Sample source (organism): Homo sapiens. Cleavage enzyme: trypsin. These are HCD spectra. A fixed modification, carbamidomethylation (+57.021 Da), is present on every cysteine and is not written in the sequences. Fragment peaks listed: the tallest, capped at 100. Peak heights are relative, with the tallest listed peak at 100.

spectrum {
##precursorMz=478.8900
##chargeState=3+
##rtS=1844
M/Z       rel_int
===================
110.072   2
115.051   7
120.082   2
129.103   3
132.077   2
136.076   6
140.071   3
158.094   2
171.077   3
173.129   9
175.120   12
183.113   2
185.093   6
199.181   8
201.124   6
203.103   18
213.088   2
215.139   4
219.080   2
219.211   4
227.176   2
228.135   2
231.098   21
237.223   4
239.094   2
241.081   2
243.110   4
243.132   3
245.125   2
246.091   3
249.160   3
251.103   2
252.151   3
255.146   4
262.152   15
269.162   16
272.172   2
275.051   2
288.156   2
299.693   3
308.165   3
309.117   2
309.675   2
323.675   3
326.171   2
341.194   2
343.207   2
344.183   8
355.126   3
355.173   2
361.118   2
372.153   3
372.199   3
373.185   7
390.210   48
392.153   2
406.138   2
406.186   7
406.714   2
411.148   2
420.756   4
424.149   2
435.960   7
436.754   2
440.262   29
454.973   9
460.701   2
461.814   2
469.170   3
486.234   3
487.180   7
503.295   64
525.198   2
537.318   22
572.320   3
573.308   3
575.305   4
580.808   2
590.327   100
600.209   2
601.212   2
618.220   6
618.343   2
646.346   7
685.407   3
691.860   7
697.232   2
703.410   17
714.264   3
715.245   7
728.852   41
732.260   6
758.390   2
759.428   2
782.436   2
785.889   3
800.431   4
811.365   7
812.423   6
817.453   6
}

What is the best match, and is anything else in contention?
GGQEDMNLSLQSR
Assignment confidence: 0.99
Also possible: none

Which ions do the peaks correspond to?
  175.120 y1
  262.152 y2
  390.210 y3
  503.295 y4
  252.151 y4++
  590.327 y5
  703.410 y6
  817.453 y7
  115.051 b2
  243.110 b3
  372.153 b4
  487.180 b5
  618.220 b6
  732.260 b7
  158.094 y1-NH3
  245.125 y2-NH3
  372.199 y3-H2O
  373.185 y3-NH3
  572.320 y5-H2O
  685.407 y6-H2O
  343.207 y6-H2O++
  800.431 y7-NH3
  355.126 b4-NH3
  469.170 b5-H2O
  600.209 b6-H2O
  173.129 internal-LS-CO
  183.113 internal-LS-H2O
  201.124 internal-LS
  228.135 internal-NL
  246.091 internal-MN
  361.118 internal-DMN